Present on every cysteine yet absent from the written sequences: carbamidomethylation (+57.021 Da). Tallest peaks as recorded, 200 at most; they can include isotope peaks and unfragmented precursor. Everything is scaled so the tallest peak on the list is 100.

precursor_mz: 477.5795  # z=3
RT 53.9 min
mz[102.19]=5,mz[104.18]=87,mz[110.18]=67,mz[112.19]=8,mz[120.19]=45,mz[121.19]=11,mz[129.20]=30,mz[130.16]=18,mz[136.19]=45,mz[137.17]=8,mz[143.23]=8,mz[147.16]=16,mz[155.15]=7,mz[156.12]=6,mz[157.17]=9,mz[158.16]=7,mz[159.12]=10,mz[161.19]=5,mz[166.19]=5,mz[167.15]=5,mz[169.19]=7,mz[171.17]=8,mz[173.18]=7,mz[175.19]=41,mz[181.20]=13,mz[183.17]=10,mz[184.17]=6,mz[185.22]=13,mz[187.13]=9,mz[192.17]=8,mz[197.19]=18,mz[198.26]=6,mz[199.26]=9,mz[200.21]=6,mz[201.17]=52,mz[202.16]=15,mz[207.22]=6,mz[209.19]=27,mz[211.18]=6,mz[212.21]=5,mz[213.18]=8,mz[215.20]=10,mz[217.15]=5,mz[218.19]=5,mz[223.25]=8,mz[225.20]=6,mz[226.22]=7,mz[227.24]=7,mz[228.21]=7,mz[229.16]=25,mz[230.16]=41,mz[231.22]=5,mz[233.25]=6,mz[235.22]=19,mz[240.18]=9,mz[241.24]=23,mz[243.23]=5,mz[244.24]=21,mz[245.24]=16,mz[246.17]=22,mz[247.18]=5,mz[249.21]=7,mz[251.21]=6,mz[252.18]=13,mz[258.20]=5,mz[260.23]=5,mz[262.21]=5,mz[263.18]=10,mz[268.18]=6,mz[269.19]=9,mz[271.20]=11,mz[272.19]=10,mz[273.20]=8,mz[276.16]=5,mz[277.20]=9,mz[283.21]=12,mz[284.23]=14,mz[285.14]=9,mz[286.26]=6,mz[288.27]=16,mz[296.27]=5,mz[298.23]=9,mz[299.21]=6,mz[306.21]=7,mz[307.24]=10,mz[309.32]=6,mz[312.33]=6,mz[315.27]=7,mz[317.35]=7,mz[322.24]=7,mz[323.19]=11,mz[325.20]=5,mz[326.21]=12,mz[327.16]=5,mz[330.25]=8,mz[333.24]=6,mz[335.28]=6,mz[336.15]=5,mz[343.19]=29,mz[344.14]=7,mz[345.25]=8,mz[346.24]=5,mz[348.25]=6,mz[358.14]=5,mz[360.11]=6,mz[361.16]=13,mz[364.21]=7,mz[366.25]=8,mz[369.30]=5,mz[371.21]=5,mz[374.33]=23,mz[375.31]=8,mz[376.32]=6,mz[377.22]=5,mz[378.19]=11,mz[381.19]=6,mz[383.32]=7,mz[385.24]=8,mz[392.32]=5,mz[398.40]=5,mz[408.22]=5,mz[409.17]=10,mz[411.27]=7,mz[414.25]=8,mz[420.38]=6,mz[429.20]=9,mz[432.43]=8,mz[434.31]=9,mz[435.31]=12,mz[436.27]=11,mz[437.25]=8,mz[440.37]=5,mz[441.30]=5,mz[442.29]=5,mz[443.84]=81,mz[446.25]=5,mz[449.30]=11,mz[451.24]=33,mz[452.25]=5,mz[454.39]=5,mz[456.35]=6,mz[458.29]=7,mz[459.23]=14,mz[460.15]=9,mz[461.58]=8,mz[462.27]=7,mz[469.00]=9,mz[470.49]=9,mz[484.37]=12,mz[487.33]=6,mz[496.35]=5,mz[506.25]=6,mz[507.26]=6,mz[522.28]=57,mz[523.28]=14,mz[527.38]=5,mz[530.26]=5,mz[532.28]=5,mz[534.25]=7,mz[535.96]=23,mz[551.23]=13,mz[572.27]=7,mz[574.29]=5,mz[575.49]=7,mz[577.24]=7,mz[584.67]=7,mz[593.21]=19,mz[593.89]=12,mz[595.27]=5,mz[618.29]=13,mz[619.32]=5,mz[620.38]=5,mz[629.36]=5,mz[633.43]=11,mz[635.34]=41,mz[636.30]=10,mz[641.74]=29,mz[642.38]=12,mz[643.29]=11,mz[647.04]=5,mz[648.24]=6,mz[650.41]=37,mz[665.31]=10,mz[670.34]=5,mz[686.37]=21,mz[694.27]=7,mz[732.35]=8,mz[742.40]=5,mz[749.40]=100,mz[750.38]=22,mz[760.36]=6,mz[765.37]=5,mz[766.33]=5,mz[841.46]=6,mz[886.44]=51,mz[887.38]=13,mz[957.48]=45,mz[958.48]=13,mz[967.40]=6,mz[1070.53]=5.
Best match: MNDIAHNLAYIR
Confidence: 0.99
Modifications: none; Mass error: +2.1 ppm; Matched intensity: 35%; Backbone bonds with an ion: 11 of 11; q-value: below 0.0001; Residues the ladder does not order: none
Identified fragments: 104.18 is imm. M | 110.18 is imm. H | 136.19 is imm. Y | 175.19 is y1 | 271.20 is y2-NH3 | 288.27 is y2 | 361.16 is b3 | 443.84 is y7(2+) | 451.24 is y3 | 452.25 is y3 iso1 | 522.28 is y4 | 523.28 is y4 iso1 | 535.96 is y9(2+) | 593.21 is y10(2+) | 618.29 is y5-NH3 | 619.32 is y5-NH3 iso1 | 635.34 is y5 | 636.30 is y5 iso1 | 650.41 is y11(2+) | 749.40 is y6 | 750.38 is y6 iso1 | 886.44 is y7 | 887.38 is y7 iso1 | 957.48 is y8 | 958.48 is y8 iso1 | 1070.53 is y9

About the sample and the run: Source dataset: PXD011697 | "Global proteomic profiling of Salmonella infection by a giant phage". The sample comes from Salmonella phage SPN3US. Recorded for this sample: material: cells; medium: M9CA medium with glucose. Protease for the digest: trypsin. MS used: Orbitrap Fusion Lumos. Low-resolution MS/MS; allow 0.5 m/z on fragment masses.